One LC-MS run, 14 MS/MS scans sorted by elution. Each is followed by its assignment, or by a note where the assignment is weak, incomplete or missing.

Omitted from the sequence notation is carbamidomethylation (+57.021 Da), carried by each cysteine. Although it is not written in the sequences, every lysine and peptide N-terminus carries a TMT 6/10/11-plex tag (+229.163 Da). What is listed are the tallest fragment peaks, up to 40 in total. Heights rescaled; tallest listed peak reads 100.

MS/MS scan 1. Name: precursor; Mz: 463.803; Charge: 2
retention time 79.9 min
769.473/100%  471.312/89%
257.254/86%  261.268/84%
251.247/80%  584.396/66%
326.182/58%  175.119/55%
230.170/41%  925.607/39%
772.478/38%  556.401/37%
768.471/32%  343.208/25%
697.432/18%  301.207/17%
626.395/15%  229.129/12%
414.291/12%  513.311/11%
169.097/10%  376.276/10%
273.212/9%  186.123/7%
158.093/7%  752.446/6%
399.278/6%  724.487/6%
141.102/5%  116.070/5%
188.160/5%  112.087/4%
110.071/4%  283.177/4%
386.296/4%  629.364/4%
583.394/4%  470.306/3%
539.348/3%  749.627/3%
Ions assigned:
y1 +R	175.119
y3 +PA	343.208
y5 +GL	513.311
y6 +I	626.395
b1 +A	301.207
b2 +I	414.291
b3 +G	471.312
b4 +L	584.396
y1-NH3	158.093
y2-NH3	229.129
y3-NH3	326.182
a1	273.212
a2	386.296
a4	556.401
R-NH3 immonium	112.087
cleaved tag	230.170
Plausible peptides:
* AIGLPAR, weak
* ALGIPAR, weak
Mass alone cannot separate the I and L versions.

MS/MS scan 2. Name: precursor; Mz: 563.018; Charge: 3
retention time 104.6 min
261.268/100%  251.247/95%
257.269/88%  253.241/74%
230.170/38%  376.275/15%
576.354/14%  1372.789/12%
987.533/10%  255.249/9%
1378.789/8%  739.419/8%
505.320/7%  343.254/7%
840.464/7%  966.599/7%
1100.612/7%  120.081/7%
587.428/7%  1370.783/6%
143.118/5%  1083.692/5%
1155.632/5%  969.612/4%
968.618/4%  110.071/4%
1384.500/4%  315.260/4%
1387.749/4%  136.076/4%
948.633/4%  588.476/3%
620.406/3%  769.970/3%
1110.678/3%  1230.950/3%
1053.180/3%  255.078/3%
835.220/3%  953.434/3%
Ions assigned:
y1 +K	376.275
y2 +E	505.320
y3 +A	576.354
y4 +Y	739.419
y5 +T	840.464
y6 +F	987.533
y7 +I	1100.612
b1 +K	587.428
b4 +IFT	948.633
F immonium	120.081
Y immonium	136.076
cleaved tag	230.170
Plausible peptides:
* KIFTYAEK, strong
Elemental formula: C72[13C]12H134N13[15N]3O19; Matched intensity: 21%

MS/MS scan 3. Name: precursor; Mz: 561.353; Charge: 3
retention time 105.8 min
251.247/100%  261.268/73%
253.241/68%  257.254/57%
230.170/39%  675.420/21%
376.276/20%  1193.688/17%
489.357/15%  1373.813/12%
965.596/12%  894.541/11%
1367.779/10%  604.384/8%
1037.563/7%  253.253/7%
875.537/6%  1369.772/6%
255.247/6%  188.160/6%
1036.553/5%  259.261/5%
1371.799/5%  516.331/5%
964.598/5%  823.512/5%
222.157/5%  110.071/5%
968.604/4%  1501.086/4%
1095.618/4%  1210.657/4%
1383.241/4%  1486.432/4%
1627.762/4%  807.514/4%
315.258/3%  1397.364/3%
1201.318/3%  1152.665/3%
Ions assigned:
y1 +K	376.276
y2 +L	489.357
y3 +D	604.384
y4 +A	675.420
y6 +SI	875.537
y8 +GY	1095.618
b3 +KGY	807.514
b4 +S	894.541
b7 +IAD	1193.688
cleaved tag	230.170
Plausible peptides:
* KGYSIADLK, very strong
Elemental formula: C69[13C]12H135N14[15N]3O20; Matched intensity: 25%

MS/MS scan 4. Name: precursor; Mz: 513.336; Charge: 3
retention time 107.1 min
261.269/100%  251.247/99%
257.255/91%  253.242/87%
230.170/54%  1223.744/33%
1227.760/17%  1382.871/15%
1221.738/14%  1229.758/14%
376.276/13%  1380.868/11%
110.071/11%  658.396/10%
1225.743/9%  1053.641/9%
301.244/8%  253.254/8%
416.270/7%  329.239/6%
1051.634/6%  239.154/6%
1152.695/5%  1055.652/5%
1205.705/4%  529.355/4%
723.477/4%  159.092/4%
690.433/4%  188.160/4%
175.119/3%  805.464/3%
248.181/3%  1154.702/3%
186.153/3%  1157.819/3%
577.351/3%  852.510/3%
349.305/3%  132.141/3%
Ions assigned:
y1 +K	376.276
b1 +V	329.239
b2 +S	416.270
b3 +L	529.355
b4 +E	658.396
b5 +F	805.464
a1	301.244
cleaved tag	230.170
Plausible peptides:
* VSLEFKK, strong
Elemental formula: C64[13C]12H127N12[15N]3O17; Matched intensity: 15%

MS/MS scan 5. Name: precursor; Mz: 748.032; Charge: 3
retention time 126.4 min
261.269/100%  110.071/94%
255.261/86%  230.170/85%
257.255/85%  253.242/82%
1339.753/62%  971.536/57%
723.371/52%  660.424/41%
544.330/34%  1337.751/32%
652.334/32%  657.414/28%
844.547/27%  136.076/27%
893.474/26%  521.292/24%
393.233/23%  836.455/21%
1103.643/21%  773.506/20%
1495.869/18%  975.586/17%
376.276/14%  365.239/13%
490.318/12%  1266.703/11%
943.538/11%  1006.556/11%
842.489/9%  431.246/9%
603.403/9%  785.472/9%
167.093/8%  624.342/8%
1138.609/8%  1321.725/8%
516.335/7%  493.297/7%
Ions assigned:
b3 +GSG	431.246
b4 +L	544.330
b5 +L	657.414
b6 +Q	785.472
b7 +G	842.489
b8 +E	971.536
a4	516.335
a8	943.538
H immonium	110.071
Y immonium	136.076
cleaved tag	230.170
Plausible peptides:
* GSGLLQGEHYTM(ox)FSGHYI, strong
Elemental formula: C98[13C]4H149N24[15N]O30S; Matched intensity: 30%

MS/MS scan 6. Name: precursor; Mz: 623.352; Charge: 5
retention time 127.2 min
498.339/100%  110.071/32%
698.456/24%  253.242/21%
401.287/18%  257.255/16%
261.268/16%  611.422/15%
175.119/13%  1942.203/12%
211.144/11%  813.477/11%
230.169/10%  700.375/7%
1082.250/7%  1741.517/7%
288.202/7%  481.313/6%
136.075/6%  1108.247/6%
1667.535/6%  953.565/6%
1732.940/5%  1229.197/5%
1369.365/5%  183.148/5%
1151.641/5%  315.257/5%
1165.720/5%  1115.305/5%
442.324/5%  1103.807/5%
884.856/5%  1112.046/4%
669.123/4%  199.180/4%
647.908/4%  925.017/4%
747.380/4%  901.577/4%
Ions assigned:
y1 +R	175.119
y2 +I	288.202
y3 +L	401.287
y4 +P	498.339
y5 +L	611.422
y6 +S	698.456
y7 +D	813.477
b2 +LV	442.324
b8^2+	647.908
y4-NH3	481.313
a1	315.257
internal LP-CO	183.148
internal LP	211.144
H immonium	110.071
cleaved tag	230.169
Plausible peptides:
* LVSKPVPDHQFHVDNQDSLPLIR, strong
Elemental formula: C135[13C]8H228N36[15N]2O39; Matched intensity: 61%

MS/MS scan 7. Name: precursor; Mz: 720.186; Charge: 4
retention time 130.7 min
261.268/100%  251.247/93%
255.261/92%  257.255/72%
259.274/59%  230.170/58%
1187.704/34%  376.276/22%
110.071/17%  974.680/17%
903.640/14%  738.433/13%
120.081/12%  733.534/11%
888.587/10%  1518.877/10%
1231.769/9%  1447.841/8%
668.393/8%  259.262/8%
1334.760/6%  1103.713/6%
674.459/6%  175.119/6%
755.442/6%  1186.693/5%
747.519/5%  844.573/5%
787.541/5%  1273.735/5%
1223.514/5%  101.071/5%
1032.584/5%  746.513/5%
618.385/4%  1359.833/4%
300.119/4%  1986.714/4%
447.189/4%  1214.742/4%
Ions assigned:
y1 +K	376.276
y2 +K	733.534
y4 +GI	903.640
y5 +A	974.680
y6 +E	1103.713
y7 +Q	1231.769
y8 +Q	1359.833
b2 +SK	674.459
b3 +L	787.541
b4 +T	888.587
b7 +PSD	1187.704
b8 +F	1334.760
b9 +L	1447.841
b10 +A	1518.877
y7-NH3	1214.742
internal PSD	300.119
internal PSDF	447.189
Q immonium	101.071
F immonium	120.081
cleaved tag	230.170
Plausible peptides:
* SKLTPSDFLAQQEAGIKK, very strong
Elemental formula: C119[13C]16H225N27[15N]4O36; Matched intensity: 33%

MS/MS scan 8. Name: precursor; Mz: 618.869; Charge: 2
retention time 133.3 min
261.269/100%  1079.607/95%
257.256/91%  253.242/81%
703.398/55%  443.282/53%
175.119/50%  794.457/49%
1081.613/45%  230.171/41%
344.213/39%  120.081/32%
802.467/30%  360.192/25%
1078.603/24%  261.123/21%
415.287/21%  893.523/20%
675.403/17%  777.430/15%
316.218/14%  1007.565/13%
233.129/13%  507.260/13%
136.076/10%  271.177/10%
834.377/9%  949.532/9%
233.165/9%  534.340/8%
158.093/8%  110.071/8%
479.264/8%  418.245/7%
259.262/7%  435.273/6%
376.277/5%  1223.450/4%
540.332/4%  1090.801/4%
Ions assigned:
y1 +R	175.119
y3 +FI	435.273
y4 +V	534.340
y6 +PY	794.457
y7 +V	893.523
b1 +N	344.213
b2 +V	443.282
b3 +P	540.332
b4 +Y	703.398
b5 +V	802.467
b6 +F	949.532
y1-NH3	158.093
y2-NH3	271.177
y3-NH3	418.245
y6-NH3	777.430
a1	316.218
a2	415.287
a4	675.403
internal PY-CO	233.129
internal PY	261.123
internal VPY	360.192
internal PYVF	507.260
F immonium	120.081
Y immonium	136.076
cleaved tag	230.171
Plausible peptides:
* NVPYVFIR, very strong
Elemental formula: C57[13C]4H94N13[15N]O13; Matched intensity: 53%

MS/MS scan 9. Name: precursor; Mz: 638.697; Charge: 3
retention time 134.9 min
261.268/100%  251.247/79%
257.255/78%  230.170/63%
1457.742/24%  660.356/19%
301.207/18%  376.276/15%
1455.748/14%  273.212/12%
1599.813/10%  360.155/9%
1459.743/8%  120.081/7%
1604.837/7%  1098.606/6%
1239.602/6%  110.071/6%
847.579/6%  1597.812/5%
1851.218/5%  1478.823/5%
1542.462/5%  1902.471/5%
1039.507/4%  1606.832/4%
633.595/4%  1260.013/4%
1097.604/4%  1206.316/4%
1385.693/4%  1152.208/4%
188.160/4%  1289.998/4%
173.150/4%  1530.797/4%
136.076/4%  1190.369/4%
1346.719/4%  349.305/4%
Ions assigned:
y1 +K	376.276
y3 +NK	847.579
b1 +A	301.207
b4 +PFD	660.356
a1	273.212
F immonium	120.081
cleaved tag	230.170
Plausible peptides:
* APFDMFENKK, strong
Elemental formula: C80[13C]12H143N16[15N]3O22S; Matched intensity: 24%

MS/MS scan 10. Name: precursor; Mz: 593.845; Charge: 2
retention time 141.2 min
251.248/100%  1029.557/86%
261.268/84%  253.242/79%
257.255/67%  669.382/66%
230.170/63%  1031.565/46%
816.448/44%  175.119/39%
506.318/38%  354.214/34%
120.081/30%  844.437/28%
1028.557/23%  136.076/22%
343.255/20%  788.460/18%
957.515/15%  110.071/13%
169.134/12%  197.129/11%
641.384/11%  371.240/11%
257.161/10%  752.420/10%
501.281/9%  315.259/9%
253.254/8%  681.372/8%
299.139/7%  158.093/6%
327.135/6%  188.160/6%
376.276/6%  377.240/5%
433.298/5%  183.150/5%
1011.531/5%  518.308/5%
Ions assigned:
y1 +R	175.119
y3 +PV	371.240
y4 +F	518.308
y5 +Y	681.372
y6 +Y	844.437
b1 +L	343.255
b2 +Y	506.318
b3 +Y	669.382
b4 +F	816.448
y1-NH3	158.093
y2-NH3	257.161
y3-NH3	354.214
y4-NH3	501.281
a1	315.259
a3	641.384
a4	788.460
F immonium	120.081
Y immonium	136.076
cleaved tag	230.170
Plausible peptides:
* LYYFPVR, very strong
Elemental formula: C57[13C]4H88N11[15N]O12; Matched intensity: 44%

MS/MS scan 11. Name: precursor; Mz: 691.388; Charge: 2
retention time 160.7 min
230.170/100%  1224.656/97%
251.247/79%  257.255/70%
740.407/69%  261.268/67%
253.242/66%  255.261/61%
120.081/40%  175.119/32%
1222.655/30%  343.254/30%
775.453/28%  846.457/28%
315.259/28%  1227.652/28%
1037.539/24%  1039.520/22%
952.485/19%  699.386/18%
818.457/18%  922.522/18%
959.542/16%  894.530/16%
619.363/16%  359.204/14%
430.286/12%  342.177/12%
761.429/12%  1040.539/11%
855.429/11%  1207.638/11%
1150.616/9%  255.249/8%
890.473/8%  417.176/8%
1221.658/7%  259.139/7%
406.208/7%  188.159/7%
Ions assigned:
y1 +R	175.119
y6	740.407
y7 +D	855.429
y8 +P	952.485
y9 +S	1039.520
b1 +I	343.254
b2 +S	430.286
b5 +PDG	699.386
b6 +F	846.457
b7 +L	959.542
y2-NH3	259.139
y3-NH3	406.208
a1	315.259
a6	818.457
internal PDGF	417.176
F immonium	120.081
cleaved tag	230.170
Plausible peptides:
* ISPDGFLFTR, very strong
Elemental formula: C62[13C]4H101N14[15N]O17; Matched intensity: 40%
Probable second peptide in the scan: IFEVGFVPSR, 2+, precursor 690.40. Ions: y3 359.204, b3 619.363, y7 761.429, b5 775.453, y8 890.473, b6 922.522, y9 1037.539

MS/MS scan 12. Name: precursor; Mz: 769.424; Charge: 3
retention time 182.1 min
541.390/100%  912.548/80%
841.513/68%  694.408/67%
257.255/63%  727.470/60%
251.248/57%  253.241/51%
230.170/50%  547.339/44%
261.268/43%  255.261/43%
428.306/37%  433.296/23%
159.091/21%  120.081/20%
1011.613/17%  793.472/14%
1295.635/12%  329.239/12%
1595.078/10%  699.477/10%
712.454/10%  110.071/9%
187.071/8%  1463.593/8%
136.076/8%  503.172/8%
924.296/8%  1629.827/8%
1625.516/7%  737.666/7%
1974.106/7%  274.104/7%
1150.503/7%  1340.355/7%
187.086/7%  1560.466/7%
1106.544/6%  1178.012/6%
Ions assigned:
y2 +GK	433.296
y3 +N	547.339
y4 +F	694.408
y5 +V	793.472
y10	1295.635
b1 +V	329.239
b2 +V	428.306
b3 +L	541.390
b4 +W	727.470
b5 +N	841.513
b6 +A	912.548
b7 +V	1011.613
a4	699.477
internal GE	187.071
internal SGE	274.104
F immonium	120.081
W immonium	159.091
cleaved tag	230.170
Plausible peptides:
* VVLWNAVSGENDVFNGK, very strong
Elemental formula: C99[13C]8H166N24[15N]2O30; Matched intensity: 63%

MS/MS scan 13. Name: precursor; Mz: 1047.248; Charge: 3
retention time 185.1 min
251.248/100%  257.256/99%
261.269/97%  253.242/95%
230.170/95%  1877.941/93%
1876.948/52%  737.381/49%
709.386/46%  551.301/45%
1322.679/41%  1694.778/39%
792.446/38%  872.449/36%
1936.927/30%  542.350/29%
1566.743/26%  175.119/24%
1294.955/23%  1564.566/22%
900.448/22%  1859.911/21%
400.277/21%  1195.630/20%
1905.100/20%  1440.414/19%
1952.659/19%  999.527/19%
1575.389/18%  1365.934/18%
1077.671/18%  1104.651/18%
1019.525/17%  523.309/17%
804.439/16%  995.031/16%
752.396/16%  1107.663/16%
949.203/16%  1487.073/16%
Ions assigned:
y1 +R	175.119
y11	1322.679
y16	1877.941
b2 +GL	400.277
b4 +AA	542.350
b6 +YS	792.446
cleaved tag	230.170
Plausible peptides:
* GLAAYSLKPITEDQAQIMSNYVLR, strong
Elemental formula: C135[13C]8H233N33[15N]2O41S; Matched intensity: 24%

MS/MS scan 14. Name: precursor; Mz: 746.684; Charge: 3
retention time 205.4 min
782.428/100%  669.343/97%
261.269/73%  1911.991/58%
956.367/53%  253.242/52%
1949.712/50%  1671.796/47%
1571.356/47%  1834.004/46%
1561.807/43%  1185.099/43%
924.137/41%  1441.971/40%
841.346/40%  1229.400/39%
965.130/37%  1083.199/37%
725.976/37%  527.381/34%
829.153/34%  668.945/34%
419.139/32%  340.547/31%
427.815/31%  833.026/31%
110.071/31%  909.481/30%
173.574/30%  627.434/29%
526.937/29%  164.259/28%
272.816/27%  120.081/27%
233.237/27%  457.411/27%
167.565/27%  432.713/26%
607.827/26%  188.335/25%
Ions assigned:
y6	841.346
y7 +D	956.367
b3 +FYE	669.343
b4 +L	782.428
F immonium	120.081
Plausible peptides:
* FYELLCAGVDQFCCAR, strong
Elemental formula: C95[13C]4H149N24[15N]O28S3; Matched intensity: 20%

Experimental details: Organism(s): Mytilus galloprovincialis. Experimental condition: run type: fraction series; material: gills; mixed conditions: control, solvent control (acetone) and TDCPP 10 µg/L at 7 and 28 days; extract: high pH reversed-phase peptide fraction; fraction: fraction 7. The proteins were cleaved with trypsin. The peptides were measured on LTQ Orbitrap Elite.